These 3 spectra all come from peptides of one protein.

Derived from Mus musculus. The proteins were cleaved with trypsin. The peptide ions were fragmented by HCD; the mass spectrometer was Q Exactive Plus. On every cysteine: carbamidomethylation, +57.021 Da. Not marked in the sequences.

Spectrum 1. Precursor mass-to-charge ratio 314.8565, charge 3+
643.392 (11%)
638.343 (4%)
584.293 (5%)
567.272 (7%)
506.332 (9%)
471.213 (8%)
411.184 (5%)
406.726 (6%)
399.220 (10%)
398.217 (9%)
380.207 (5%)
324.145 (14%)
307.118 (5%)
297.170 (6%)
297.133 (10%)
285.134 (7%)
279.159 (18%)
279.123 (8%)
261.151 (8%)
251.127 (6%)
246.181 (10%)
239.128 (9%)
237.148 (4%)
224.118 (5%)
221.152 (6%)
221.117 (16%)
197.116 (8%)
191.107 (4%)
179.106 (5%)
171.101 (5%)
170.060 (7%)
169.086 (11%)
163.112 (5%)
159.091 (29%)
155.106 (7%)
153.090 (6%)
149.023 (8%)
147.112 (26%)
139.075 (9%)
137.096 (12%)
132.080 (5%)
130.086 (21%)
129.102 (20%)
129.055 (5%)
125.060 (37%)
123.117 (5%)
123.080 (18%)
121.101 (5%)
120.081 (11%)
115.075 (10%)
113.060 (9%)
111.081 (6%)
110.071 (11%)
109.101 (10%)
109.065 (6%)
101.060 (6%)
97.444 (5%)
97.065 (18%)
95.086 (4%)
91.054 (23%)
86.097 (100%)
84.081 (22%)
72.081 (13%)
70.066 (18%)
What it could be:
* LWHFLVK (confidence 99%)
Peak labels:
Imm-V: 72.081
Imm-K-NH3: 84.081
Imm-L/I: 86.097
Imm-H: 110.071
Imm-F: 120.081
y(1)-H2O: 129.102
y(1)-NH3: 130.086
y(1): 147.112
Imm-W: 159.091
y(2): 246.181
internal HFL: 398.217
y(6)-NH3(2+): 406.726
internal WHF: 471.213
y(4): 506.332
b(4): 584.293
y(5): 643.392

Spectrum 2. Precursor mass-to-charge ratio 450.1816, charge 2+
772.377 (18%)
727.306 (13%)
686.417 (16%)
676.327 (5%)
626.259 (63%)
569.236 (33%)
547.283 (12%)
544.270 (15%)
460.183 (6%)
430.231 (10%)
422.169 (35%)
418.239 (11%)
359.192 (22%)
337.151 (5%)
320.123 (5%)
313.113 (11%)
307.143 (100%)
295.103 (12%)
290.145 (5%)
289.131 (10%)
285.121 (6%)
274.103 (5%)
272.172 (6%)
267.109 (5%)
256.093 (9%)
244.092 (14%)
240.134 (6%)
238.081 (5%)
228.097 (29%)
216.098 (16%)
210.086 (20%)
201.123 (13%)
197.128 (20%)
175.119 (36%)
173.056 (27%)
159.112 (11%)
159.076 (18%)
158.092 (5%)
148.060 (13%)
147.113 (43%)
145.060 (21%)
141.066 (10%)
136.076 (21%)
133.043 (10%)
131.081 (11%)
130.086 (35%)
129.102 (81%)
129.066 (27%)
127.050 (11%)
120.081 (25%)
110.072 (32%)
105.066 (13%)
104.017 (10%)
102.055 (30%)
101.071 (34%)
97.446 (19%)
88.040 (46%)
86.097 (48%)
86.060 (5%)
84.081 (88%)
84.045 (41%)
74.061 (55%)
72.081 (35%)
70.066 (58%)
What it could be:
* DGTGFDCK (confidence 99%)
Peak labels:
Imm-T: 74.061
Imm-K-NH3: 84.081
a(1): 88.040
Imm-F: 120.081
y(1)-H2O: 129.102
y(1)-NH3: 130.086
Imm-C(cam): 133.043
a(2): 145.060
y(1): 147.113
b(2): 173.056
internal GTG: 216.098
b(3)-H2O: 256.093
b(3): 274.103
y(4)(2+): 285.121
y(2)-H2O: 289.131
y(2): 307.143
b(4)-H2O: 313.113
internal GFD: 320.123
y(3): 422.169
b(5)-H2O: 460.183
y(4): 569.236
y(5): 626.259
y(6): 727.306

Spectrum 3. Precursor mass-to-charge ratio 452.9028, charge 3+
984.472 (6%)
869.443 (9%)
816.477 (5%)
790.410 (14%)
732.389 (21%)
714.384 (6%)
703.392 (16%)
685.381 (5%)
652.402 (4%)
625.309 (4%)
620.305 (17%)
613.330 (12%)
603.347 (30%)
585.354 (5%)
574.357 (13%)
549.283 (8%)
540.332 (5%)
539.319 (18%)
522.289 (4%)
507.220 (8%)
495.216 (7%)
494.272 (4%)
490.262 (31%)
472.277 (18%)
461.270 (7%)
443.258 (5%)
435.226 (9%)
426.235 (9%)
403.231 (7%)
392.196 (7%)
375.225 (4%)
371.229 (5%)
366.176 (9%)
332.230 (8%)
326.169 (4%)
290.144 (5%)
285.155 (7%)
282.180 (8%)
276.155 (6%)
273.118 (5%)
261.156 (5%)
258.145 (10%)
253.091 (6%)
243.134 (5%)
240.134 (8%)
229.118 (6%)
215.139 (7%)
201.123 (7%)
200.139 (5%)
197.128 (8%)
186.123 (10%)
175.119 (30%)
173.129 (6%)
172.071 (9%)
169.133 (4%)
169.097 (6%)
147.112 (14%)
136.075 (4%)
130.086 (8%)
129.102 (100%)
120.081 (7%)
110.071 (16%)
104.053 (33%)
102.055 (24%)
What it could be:
* MKLDHELSLDR (confidence 99%)
Peak labels:
Imm-E: 102.055
Imm-M: 104.053
Imm-H: 110.071
y(1): 175.119
y(2)-NH3: 273.118
y(2): 290.144
internal LDH: 366.176
y(3): 403.231
y(7)(2+): 435.226
y(4): 490.262
internal KLDH: 494.272
internal LDHE: 495.216
y(9)(2+): 549.283
y(5): 603.347
y(10)(2+): 613.330
b(5): 625.309
y(6)-H2O: 714.384
y(6): 732.389
y(7): 869.443
y(8): 984.472

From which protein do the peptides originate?
DmX-like protein 2 (Dmxl2, Q8BPN8).